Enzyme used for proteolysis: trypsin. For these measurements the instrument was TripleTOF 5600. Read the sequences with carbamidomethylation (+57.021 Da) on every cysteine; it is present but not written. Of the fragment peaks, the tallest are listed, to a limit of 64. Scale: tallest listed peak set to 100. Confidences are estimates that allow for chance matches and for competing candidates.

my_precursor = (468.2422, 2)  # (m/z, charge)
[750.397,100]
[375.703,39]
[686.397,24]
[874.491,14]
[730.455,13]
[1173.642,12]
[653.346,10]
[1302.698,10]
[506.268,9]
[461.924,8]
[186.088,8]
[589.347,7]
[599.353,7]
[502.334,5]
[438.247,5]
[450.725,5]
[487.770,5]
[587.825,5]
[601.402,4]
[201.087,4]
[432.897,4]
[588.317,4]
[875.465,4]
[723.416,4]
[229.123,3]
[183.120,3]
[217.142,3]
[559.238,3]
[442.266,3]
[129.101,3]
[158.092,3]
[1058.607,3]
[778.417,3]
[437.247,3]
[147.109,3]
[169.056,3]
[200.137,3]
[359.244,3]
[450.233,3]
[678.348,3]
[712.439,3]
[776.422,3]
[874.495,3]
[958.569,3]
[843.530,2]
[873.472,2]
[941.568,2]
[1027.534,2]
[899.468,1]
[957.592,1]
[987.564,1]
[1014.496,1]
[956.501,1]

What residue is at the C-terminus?
Arginine, i.e. R.

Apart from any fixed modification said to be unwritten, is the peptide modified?
Yes, modified as follows: oxidation on M5.

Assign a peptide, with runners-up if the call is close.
{"GQPFM[Oxidation]AIR": 0.95}

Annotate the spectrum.
| m/z | ion |
|---|---|
| 750.397 | y6 |
| 375.703 | y6²⁺ |
| 686.397 | y6-CH4SO |
| 653.346 | y5 |
| 506.268 | y4 |
| 186.088 | b2 |
| 589.347 | y5-CH4SO |
| 559.238 | b5-H2O |
| 158.092 | a2 |
| 359.244 | y3 |